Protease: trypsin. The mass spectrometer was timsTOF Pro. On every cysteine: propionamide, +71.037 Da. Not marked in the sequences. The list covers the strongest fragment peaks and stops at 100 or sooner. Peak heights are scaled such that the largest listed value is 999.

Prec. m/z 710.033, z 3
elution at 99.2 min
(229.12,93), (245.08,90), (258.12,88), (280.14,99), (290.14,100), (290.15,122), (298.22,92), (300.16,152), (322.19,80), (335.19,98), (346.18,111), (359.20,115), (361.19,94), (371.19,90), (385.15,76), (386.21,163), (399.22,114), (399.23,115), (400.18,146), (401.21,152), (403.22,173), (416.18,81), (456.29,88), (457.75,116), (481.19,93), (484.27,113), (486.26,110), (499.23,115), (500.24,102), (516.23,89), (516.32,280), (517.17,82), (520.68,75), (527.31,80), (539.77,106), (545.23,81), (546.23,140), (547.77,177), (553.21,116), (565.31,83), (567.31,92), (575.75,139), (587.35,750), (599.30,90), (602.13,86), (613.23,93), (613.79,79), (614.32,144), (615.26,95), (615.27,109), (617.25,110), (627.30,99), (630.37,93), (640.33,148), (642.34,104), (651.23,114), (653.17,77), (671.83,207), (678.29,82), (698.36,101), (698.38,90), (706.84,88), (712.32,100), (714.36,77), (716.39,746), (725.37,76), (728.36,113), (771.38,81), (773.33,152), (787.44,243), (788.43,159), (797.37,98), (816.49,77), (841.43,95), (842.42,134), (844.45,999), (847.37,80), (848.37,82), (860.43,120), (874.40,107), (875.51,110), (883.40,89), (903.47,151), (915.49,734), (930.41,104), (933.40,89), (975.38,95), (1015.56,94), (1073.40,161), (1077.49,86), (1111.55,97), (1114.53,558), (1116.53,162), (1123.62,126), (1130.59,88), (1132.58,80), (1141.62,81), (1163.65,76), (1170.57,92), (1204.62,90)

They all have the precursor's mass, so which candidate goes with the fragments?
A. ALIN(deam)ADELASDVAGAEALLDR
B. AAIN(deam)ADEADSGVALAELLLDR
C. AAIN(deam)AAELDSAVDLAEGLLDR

Choice A, ALIN(deam)ADELASDVAGAEALLDR.

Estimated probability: 95%
Labelled peaks: y2 = 290.14, b3 = 298.22, int IN(deam)A = 300.16, y3-NH3 = 386.21, y3 = 403.22, b5 = 484.27, y4 = 516.32, y5 = 587.35, b6 = 599.30, y6-H2O = 698.38, y6 = 716.39, b7 = 728.36, y7 = 787.44, b8 = 841.43, y8 = 844.45, y9 = 915.49, y11-H2O = 1111.55, b11 = 1114.53